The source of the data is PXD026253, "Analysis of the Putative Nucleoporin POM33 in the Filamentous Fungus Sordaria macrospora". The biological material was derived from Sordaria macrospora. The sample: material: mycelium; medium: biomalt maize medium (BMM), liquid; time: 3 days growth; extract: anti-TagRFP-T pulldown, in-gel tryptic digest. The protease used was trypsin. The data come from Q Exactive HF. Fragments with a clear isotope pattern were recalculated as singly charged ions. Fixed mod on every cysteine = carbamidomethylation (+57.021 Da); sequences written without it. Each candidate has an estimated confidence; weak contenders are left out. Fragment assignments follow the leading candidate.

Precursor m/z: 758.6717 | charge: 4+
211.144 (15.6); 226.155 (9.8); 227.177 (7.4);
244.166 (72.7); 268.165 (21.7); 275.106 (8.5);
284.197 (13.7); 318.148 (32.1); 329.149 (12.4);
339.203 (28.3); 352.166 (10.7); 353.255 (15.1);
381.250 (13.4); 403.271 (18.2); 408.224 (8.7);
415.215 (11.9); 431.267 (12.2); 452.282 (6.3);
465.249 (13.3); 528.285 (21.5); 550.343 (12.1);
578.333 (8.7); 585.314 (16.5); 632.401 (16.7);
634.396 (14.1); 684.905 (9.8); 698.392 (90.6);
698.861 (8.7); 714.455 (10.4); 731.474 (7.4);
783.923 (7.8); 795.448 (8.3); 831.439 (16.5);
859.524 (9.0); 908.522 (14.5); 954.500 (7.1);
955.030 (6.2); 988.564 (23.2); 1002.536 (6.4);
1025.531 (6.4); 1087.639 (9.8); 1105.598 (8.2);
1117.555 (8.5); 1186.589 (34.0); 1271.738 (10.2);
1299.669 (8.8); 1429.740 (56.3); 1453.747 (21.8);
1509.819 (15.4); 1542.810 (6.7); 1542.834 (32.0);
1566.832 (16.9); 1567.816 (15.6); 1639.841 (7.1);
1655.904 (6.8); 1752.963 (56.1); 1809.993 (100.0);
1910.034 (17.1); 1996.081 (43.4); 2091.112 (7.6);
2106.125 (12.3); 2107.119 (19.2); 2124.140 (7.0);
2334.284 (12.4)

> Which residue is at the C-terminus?
Lysine, symbol K.

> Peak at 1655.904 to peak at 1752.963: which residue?
The distance between the peaks is 97.059, which fits the residue mass of proline (P), 97.053.

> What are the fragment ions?
y2+ 244.17, y8+ 1002.54, y9+ 1117.56, y13+ 1429.74, y14+ 1542.83, y15+ 1655.90, y16+ 1752.96, y17+ 1809.99, y18++ 955.03, y19+ 1996.08, y20+ 2124.14, y22+ 2334.28, b3+ 318.15, b5+ 528.29, b6+ 585.31, b7+ 698.39, b8+ 795.45, b9+ 908.52, y2-H2O+ 226.16, y20-H2O+ 2106.13, y20-NH3+ 2107.12, b7-CH4SO+ 634.40, b11-H2O+ 1105.60, int PL 211.14, int LI 227.18, int PLG 268.17, int LGL 284.20, int PLQ 339.20, int PLGL 381.25

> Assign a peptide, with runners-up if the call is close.
AVM[Oxidation]PLGLPLQSVGPLIGALADHHEELIPK, 99%

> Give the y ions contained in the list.
y2, y8, y9, y13, y14, y15, y16, y17, y18, y19, y20 and y22.